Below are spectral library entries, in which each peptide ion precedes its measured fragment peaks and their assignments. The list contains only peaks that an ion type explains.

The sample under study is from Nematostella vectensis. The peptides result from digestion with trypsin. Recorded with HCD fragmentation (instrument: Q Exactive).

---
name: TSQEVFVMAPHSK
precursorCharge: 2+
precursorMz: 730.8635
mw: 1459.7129
mass: [101.071, 110.072, 120.081, 129.102, 147.112, 161.093, 189.087, 216.098, 225.098, 234.145, 235.119, 240.098, 258.108, 299.135, 306.156, 317.146, 339.165, 345.140, 357.176, 371.203, 428.176, 444.211, 446.188, 449.224, 450.249, 468.256, 521.284, 527.249, 528.235, 539.294, 545.255, 627.819, 670.333, 692.326, 769.401, 916.468, 1015.541, 1144.575]
ab: [53, 5, 14, 17, 3, 5, 10, 14, 3, 15, 26, 4, 31, 13, 3, 13, 11, 13, 14, 17, 4, 3, 41, 3, 18, 100, 3, 9, 3, 27, 8, 16, 48, 3, 35, 96, 29, 24]
ann: ["Imm-Q", "Imm-H", "Imm-F", "y1-H2O", "y1", "a2", "b2", "int(SQ)", "int(HS)", "y2", "int(PH)", "int(QE-H2O)", "int(QE)", "b3-H2O", "int(APH)", "b3", "int(QEV-H2O)", "int(SQE)", "int(QEV)", "y3", "b4-H2O", "int(SQEV)", "b4", "int(FVMA)", "y4-H2O", "y4", "y5-H2O", "b5-H2O", "b5-NH3", "y5", "b5", "y11-H2O^2", "y6", "b6", "y7", "y8", "y9", "y10"]
Chance of being right: 99%

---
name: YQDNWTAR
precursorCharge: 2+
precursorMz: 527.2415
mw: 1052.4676
mass: [74.061, 84.045, 88.040, 101.071, 136.076, 175.119, 275.102, 292.128, 347.204, 436.702, 533.282, 647.327, 762.350, 873.383, 890.412]
ab: [7, 14, 4, 19, 100, 8, 6, 8, 8, 5, 4, 8, 24, 4, 4]
ann: ["Imm-T", "Imm-Q-NH3", "Imm-D", "Imm-Q", "Imm-Y", "y1", "b2-NH3", "b2", "y3", "y7-H2O^2", "y4", "y5", "y6", "y7-NH3", "y7"]
Chance of being right: 99%

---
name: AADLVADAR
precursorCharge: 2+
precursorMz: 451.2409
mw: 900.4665
mass: [72.081, 86.097, 88.040, 115.087, 143.081, 143.118, 158.091, 159.076, 171.112, 175.119, 187.071, 201.123, 229.118, 246.156, 258.109, 343.199, 361.182, 371.194, 399.225, 432.219, 531.288, 644.371, 759.402]
ab: [45, 100, 3, 52, 53, 10, 2, 12, 6, 15, 12, 17, 9, 72, 60, 15, 7, 8, 3, 33, 41, 12, 15]
ann: ["Imm-V", "Imm-L/I", "Imm-D", "a2", "b2", "int(VA-CO)", "y1-NH3", "int(AD-CO)", "int(VA)", "y1", "int(AD)", "int(DL-CO)", "int(DL)", "y2", "b3", "a4", "y3", "b4", "int(ADLV)", "y4", "y5", "y6", "y7"]
Chance of being right: 99%

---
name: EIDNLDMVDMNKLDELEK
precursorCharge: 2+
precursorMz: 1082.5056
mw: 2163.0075
mass: [215.139, 229.118, 230.077, 243.134, 258.146, 276.155, 330.165, 340.149, 343.160, 358.162, 389.238, 454.190, 455.176, 472.202, 518.284, 567.278, 568.265, 585.290, 633.309, 682.300, 683.292, 700.309, 746.391, 790.373, 874.481, 903.934, 913.400, 961.442, 988.541, 1073.509, 1119.573, 1234.601, 1333.660, 1464.713, 1579.745, 1692.794]
ab: [43, 11, 50, 21, 35, 40, 20, 28, 33, 11, 32, 24, 24, 35, 47, 46, 19, 37, 33, 22, 23, 26, 29, 23, 18, 37, 11, 29, 35, 55, 58, 100, 73, 55, 78, 19]
ann: ["a2", "int(ID)", "int(DN)", "b2", "y2-H2O", "y2", "a3", "b3-H2O", "int(IDN)", "b3", "y3", "b4-H2O", "b4-NH3", "b4", "y4", "b5-H2O", "b5-NH3", "b5", "y5", "b6-H2O", "b6-NH3", "b6", "y6", "y13^2", "y7", "y15^2", "b8-NH3", "y16^2", "y8", "p-H2O^2", "y9", "y10", "y11", "y12", "y13", "y14"]
Chance of being right: 90%

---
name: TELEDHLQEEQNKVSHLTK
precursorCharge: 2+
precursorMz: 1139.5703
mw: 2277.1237
mass: [223.155, 225.098, 231.097, 248.161, 251.150, 253.093, 338.181, 344.181, 358.160, 361.242, 498.305, 585.335, 684.412, 697.312, 707.294, 725.311, 810.399, 836.937, 837.439, 838.393, 845.944, 903.458, 926.539, 950.453, 950.957, 959.461, 966.451, 967.979, 968.484, 1007.479, 1015.991, 1024.522, 1025.016, 1037.556, 1054.605, 1057.508, 1058.001, 1066.512, 1095.491, 1130.566, 1131.058, 1183.642, 1224.532, 1312.681, 1423.720, 1440.752, 1466.643, 1553.818, 1594.737, 1675.802, 1676.787, 1693.807]
ab: [9, 13, 17, 4, 18, 9, 9, 5, 10, 16, 21, 51, 19, 22, 9, 52, 14, 5, 8, 44, 59, 17, 5, 5, 9, 17, 21, 5, 9, 10, 45, 13, 25, 4, 12, 5, 17, 22, 23, 48, 100, 17, 11, 22, 14, 26, 9, 19, 5, 13, 16, 5]
ann: ["int(HL-CO)", "int(SH)", "b2", "y2", "int(HL)", "int(DH)", "int(SHL)", "b3", "int(LED)", "y3", "y4", "y5", "y6", "a6", "b6-H2O", "b6", "a7", "y14-H2O^2", "y14-NH3^2", "b7", "y14^2", "y15^2", "y8", "b16-H2O^2", "b16-H2O^2 13C", "b16^2", "b8", "y16^2", "y16^2 13C", "b17-NH3^2", "b17^2", "y17^2", "y17^2 13C", "y9-NH3", "y9", "b18-H2O^2", "b18-NH3^2", "b18^2", "b9", "p-H2O^2", "p-NH3^2", "y10", "b10", "y11", "y12-NH3", "y12", "b12", "y13", "b13", "b14-H2O", "b14-NH3", "b14"]
Chance of being right: 99%